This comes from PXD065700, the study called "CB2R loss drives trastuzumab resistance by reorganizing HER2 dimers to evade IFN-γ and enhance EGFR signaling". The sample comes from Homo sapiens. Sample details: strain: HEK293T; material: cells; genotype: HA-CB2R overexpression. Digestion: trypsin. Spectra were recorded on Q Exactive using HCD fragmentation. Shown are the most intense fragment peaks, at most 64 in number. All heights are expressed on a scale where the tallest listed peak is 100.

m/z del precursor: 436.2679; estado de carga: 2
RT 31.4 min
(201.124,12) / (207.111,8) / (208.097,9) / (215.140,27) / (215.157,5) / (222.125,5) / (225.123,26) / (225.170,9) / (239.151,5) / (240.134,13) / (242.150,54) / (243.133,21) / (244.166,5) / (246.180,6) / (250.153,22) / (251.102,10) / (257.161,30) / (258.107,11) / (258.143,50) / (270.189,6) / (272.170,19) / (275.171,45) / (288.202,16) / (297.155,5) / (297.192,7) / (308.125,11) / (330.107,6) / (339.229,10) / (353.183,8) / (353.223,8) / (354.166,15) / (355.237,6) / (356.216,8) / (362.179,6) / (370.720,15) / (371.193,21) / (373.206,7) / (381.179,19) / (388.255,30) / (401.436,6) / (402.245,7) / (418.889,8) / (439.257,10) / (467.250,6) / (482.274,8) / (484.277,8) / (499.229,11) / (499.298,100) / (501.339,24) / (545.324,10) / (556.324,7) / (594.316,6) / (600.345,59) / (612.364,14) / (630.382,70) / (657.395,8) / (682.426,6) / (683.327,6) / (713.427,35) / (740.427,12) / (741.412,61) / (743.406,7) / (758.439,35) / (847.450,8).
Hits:
1) LQELIQK (99%)
Elemental formula: C39H70N10O12
Calculated mass: 870.5175 Da
Error: +4.3 ppm
Matched intensity: 52%
Bonds covered: 5 of 6
Protein's organism: Homo sapiens
Measured neutral mass: 870.521 Da
Interpreted peaks: y5 (630.382), y6-NH3 (741.412), b2 (242.150), y2-NH3 (258.143), y2 (275.171), y6 (758.439), y2-H2O (257.161), y3 (388.255), internal EL-CO (215.140), b2-NH3 (225.123), y4 (501.339), internal EL (243.133), b3 (371.193), y6-H2O 2+ (370.720), b3-NH3 (354.166), y6-H2O (740.427), internal QE (258.107), b3-H2O (353.183), internal ELI (356.216), b4 (484.277), internal LIQ (355.237), b4-NH3 (467.250)
Likely also present: SAITPGGLR (2+), giving y2 (288.202), b4 (373.206), y4 (402.245), y5 (499.298), y6 (600.345), y7 (713.427)